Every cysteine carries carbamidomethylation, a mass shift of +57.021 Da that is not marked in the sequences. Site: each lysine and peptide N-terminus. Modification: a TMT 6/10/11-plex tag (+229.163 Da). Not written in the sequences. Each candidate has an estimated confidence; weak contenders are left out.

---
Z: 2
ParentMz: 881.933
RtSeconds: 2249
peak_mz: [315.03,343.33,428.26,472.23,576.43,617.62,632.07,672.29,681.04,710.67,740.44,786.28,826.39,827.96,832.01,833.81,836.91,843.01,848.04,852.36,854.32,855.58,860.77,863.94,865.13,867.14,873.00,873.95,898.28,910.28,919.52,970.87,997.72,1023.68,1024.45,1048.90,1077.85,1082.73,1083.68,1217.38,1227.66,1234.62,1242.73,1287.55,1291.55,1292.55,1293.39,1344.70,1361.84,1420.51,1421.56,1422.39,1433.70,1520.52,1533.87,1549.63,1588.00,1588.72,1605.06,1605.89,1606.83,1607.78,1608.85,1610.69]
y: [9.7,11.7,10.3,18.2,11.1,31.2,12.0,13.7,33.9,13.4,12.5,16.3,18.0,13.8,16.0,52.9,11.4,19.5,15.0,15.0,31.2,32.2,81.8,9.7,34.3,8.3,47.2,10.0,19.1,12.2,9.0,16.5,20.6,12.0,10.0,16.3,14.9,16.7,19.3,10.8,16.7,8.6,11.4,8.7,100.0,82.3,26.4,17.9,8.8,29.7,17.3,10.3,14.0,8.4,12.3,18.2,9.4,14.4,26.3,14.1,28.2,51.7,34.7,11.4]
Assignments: y6 (681.04), y11 (1234.62), y11++ (617.62), y12 +G (1291.55), y13 +E (1420.51), y13++ (710.67), b1 +L (343.33), b2 +E (472.23), b5 +GPN (740.44), b6 +N (854.32), b13 (1588.72), y11-NH3 (1217.38), a1 (315.03), a6 (826.39), parent-H2O++ (873.00), y12 iso1 (1292.55), y13 iso1 (1421.56)
Candidates, best first:
1) LEGPNNVECTTSGR (confident, 99%)
Elemental formula: C68[13C]4H120N21[15N]O27S
Calculated mass: 1761.8519 Da
Explained intensity: 36%
Bonds covered: 7 of 13
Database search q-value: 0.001
Species: Homo sapiens
Precursor neutral mass: 1761.851 Da
Stretches of unproven order: P4-N5, V7-E8, C9-G13

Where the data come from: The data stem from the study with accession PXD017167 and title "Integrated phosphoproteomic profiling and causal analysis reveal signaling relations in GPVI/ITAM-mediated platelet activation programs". The sample originates from Homo sapiens. The study maps phosphorylation signaling events during GPVI/ITAM-mediated stimulation of human platelets using a TMT-based phosphoproteomics workflow with causal inference analysis. Washed platelets from healthy donors were stimulated with the GPVI agonist CRP-XL under two conditions (with or without secondary-mediator inhibitors, both with Integrilin), and the multiplexed samples were enriched for phosphotyrosine peptides and then for phosphopeptides with TiO2. Digestion enzyme: trypsin. Spectra were acquired by CID fragmentation. Fragments were measured at unit resolution, so match them within 0.5 m/z.